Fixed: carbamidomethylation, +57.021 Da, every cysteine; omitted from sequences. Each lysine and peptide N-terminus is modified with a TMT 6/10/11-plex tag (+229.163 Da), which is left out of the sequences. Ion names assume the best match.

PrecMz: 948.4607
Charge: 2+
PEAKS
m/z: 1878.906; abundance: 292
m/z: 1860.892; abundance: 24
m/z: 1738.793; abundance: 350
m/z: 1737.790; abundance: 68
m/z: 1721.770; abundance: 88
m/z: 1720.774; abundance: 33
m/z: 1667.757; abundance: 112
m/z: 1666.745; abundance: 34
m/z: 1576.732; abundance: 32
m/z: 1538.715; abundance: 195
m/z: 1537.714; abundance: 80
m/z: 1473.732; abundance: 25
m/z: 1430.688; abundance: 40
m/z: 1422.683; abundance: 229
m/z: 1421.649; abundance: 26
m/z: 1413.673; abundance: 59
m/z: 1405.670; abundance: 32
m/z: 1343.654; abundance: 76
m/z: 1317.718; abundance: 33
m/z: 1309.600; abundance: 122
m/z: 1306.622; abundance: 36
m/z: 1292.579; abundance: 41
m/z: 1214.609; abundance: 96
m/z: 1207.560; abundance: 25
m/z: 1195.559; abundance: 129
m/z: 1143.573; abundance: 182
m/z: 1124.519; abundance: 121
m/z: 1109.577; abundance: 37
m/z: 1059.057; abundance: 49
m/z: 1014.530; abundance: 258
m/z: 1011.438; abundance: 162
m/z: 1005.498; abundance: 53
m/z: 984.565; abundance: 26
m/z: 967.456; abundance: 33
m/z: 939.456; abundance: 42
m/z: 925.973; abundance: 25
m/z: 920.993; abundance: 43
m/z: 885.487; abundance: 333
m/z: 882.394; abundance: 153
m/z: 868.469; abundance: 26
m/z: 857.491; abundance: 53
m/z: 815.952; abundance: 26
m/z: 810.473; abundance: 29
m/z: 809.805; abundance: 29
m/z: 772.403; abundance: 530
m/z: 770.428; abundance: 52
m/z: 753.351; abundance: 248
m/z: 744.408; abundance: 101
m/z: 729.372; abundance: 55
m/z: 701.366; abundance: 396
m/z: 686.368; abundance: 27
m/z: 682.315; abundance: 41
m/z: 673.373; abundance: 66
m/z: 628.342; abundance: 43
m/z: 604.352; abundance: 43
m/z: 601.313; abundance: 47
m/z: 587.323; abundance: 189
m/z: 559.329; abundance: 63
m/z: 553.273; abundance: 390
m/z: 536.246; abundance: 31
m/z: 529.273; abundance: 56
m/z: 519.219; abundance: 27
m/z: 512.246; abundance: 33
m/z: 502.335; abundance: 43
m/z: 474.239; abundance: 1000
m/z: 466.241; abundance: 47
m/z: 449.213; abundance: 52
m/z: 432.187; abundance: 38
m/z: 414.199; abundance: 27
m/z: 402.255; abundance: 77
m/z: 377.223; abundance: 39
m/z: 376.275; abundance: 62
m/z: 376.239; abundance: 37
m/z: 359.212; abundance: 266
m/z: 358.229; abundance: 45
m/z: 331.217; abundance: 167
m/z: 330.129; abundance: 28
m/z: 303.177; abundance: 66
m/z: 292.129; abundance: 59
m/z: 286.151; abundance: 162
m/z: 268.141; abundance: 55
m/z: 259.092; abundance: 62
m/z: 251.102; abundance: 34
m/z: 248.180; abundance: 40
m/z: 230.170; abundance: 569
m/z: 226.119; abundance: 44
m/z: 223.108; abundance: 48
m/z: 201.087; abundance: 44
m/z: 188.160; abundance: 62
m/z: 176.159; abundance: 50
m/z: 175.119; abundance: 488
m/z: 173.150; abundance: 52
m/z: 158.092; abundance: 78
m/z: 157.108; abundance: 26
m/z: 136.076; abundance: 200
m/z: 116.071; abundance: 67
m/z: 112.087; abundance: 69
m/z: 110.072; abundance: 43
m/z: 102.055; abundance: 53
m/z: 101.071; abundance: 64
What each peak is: y1 +R 175.119 | y2 +Q 303.177 | y3 +Y 466.241 | y4 +S 553.273 | y5 +E 682.315 | y6 +A 753.351 | y7 +E 882.394 | y8 +E 1011.438 | y9 +I 1124.519 | y10 +A 1195.559 | y11 +N 1309.600 | y12 +L 1422.683 | y13 +D 1537.714 | b1 +E 359.212 | b2 +D 474.239 | b3 +L 587.323 | b4 +N 701.366 | b5 +A 772.403 | b6 +I 885.487 | b7 +E 1014.530 | b8 +E 1143.573 | b9 +A 1214.609 | b10 +E 1343.654 | b11 +S 1430.688 | y1-H2O 157.108 | y1-NH3 158.092 | y2-NH3 286.151 | y3-NH3 449.213 | y4-NH3 536.246 | y11-NH3 1292.579 | y12-NH3 1405.670 | b6-NH3 868.469 | b12-NH3 1576.732 | a1 331.217 | a3 559.329 | a4 673.373 | a5 744.408 | a6 857.491 | p-H2O(2+) 939.456 | internal EA 201.087 | internal SY-CO 223.108 | internal SY 251.102 | internal EE 259.092 | internal YQ 292.129 | internal EEA 330.129 | internal DLNA 414.199 | imm Q 101.071 | imm E 102.055 | imm R-NH3 112.087 | imm Y 136.076 | tag ion 230.170
Best candidate: EDLNAIEEAESYQR
Est. probability: 99%
Modified residues: only the fixed ones
Formula: C77[13C]4H127N20[15N]O31
Theoretical neutral mass: 1894.9111 Da
Mass error: -2.3 ppm
Backbone bonds with an ion: 13 of 13
Observed mass: 1894.907 Da
Residues whose order the peaks leave open: none

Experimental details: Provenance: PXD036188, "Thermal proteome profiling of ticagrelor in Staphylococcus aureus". organism=Staphylococcus aureus. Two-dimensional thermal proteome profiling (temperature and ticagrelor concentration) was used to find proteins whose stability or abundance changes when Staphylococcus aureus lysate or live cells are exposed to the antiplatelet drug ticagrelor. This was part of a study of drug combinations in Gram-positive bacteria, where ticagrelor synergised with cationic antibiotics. Sample conditions: tmt mix: ticagrelor doses and temperatures (2D thermal proteome profiling). Digested with trypsin. The instrument was Q Exactive.